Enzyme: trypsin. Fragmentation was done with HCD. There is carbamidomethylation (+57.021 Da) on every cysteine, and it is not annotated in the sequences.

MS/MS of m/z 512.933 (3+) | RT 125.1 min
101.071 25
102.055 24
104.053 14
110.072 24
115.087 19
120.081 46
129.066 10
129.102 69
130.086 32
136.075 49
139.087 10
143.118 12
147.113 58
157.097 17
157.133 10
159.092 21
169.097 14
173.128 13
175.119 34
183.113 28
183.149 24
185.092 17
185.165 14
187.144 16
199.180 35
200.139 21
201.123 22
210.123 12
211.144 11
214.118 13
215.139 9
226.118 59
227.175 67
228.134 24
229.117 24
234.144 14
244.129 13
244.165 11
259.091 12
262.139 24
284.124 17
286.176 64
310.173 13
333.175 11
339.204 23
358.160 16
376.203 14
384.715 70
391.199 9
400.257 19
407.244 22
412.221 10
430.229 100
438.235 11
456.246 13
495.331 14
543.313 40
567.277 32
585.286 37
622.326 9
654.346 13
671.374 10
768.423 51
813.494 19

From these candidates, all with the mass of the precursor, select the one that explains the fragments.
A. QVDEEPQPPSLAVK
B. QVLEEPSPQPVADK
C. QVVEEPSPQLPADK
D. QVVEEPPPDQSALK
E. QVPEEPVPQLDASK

C, which is QVVEEPSPQLPADK. Tally of matched b and y ions: 2 for A, 4 for B, 11 for C, 4 for D and 3 for E.

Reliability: confident
Peak assignments: 101.071 a1+; 102.055 imm. E; 129.102 y1-H2O+; 130.086 y1-NH3+; 147.113 y1+; 200.139 a2+; 210.123 b2-H2O+; 228.134 b2+; 244.129 y2-H2O+; 262.139 y2+; 284.124 internal-PAD; 310.173 b3-NH3+; 333.175 y3+; 339.204 internal-PQL; 358.160 internal-VEE; 376.203 y7-NH3++; 384.715 y7++; 412.221 y4-H2O+; 430.229 y4+; 438.235 b4-H2O+; 456.246 b4+; 543.313 y5+; 567.277 b5-H2O+; 585.286 b5+; 654.346 y6-NH3+; 671.374 y6+; 768.423 y7+